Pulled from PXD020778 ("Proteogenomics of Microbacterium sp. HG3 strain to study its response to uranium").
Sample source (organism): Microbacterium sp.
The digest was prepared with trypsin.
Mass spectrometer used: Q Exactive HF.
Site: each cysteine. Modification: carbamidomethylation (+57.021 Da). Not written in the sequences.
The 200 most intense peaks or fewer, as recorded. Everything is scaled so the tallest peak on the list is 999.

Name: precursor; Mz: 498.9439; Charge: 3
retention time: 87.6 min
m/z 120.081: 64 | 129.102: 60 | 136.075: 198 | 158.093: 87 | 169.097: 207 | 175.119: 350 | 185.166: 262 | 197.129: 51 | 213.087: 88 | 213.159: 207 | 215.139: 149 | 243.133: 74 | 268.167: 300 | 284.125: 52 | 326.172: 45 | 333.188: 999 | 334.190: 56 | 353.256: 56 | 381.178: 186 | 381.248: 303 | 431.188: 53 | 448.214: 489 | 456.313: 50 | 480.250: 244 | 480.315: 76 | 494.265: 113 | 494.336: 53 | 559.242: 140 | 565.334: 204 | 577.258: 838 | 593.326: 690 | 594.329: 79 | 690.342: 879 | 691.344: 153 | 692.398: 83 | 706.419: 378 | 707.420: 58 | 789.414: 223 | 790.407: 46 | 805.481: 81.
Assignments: 175.12 -> y1+ +R; 333.19 -> y3+ +GT; 448.21 -> y4+ +D; 577.26 -> y5+ +E; 690.34 -> y6+ +L; 789.41 -> y7+ +V; 326.17 -> b3+ +LPD; 494.27 -> b5+ +PA; 593.33 -> b6+ +V; 706.42 -> b7+ +L; 805.48 -> b8+ +V; 158.09 -> y1-NH3+; 431.19 -> y4-NH3+; 559.24 -> y5-H2O+; 565.33 -> a6+; 169.10 -> internal-PA; 185.17 -> internal-VL-CO; 213.09 -> internal-PD; 213.16 -> internal-VL; 215.14 -> internal-LE-CO; 243.13 -> internal-LE; 268.17 -> internal-PAV; 284.13 -> internal-DPA; 381.18 -> internal-PDPA; 381.25 -> internal-PAVL; 480.32 -> internal-PAVLV; 334.19 -> y3+ M+1; 594.33 -> b6+ M+1; 691.34 -> y6+ M+1; 707.42 -> b7+ M+1
Possible identities: {"LPDPAVLVLEDGTR": 0.99}
Mods: none
Mass error: +0.6 ppm
Share of listed intensity explained: 90%
Bond coverage: 9 of 13
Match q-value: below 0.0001
Protein: Carbamoyl phosphate synthase small chain (carA, A0A4Y4B5E5)
Residues: 15-28
Observed mass: 1493.810 Da
Residues the ladder does not order: L1-D3, P4-A5, G12-T13